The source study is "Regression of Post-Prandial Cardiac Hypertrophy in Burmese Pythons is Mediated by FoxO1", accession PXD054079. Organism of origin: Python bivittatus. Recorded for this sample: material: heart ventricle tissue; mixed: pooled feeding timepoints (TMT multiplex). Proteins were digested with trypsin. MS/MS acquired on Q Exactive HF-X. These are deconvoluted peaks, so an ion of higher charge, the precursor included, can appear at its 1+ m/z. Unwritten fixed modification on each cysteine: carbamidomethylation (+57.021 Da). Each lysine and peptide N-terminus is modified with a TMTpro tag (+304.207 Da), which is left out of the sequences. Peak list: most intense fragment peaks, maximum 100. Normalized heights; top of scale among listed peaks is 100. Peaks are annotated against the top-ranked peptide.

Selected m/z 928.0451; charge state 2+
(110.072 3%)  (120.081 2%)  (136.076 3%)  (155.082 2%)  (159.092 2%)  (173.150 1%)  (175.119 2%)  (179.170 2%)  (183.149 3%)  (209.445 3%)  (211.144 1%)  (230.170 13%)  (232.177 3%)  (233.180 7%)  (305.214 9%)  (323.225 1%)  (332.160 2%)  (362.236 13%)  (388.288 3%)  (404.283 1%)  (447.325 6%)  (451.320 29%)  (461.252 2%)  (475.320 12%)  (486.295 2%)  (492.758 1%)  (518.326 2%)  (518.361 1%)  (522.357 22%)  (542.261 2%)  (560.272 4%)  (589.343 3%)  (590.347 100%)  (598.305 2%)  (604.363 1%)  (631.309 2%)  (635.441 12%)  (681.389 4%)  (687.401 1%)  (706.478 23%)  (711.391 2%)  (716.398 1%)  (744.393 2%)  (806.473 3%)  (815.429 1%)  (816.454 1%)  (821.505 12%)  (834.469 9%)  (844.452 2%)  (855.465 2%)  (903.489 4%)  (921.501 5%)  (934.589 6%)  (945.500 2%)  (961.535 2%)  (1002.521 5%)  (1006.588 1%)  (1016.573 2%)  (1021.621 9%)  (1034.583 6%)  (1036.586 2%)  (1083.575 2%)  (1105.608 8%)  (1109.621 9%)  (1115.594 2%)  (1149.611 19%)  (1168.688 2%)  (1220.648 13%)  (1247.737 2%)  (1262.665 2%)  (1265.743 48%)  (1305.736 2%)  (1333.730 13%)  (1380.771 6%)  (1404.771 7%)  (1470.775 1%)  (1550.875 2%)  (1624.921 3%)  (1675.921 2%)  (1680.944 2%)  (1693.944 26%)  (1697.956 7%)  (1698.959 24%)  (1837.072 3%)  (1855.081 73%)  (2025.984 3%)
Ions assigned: 451.320 -> y1 +K | 522.357 -> y2 +A | 635.441 -> y3 +L | 706.478 -> y4 +A | 821.505 -> y5 +D | 934.589 -> y6 +L | 1021.621 -> y7 +S | 1168.688 -> y8 +F | 1265.743 -> y9 +P | 1380.771 -> y10 +D | 362.236 -> b1 +G | 475.320 -> b2 +I | 590.347 -> b3 +D | 687.401 -> b4 +P | 834.469 -> b5 +F | 921.501 -> b6 +S | 1034.583 -> b7 +L | 1149.611 -> b8 +D | 1220.648 -> b9 +A | 1333.730 -> b10 +L | 1404.771 -> b11 +A | 1247.737 -> y9-H2O | 816.454 -> b5-H2O | 903.489 -> b6-H2O | 1016.573 -> b7-H2O | 447.325 -> a2 | 806.473 -> a5 | 1006.588 -> a7 | 1305.736 -> a10 | 1855.081 -> precursor | 332.160 -> internal PFS | 560.272 -> internal PFSLD | 631.309 -> internal PFSLDA | 120.081 -> F immonium | 305.214 -> tag ion
Call: GIDPFSLDALAK
How sure: 99%
Other possibilities: none
Mods: only the fixed ones
Monoisotopic mass: 1854.0748 Da
Precursor error: +0.5 ppm
Bond coverage: 11 of 11
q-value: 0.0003
Organism: Python bivittatus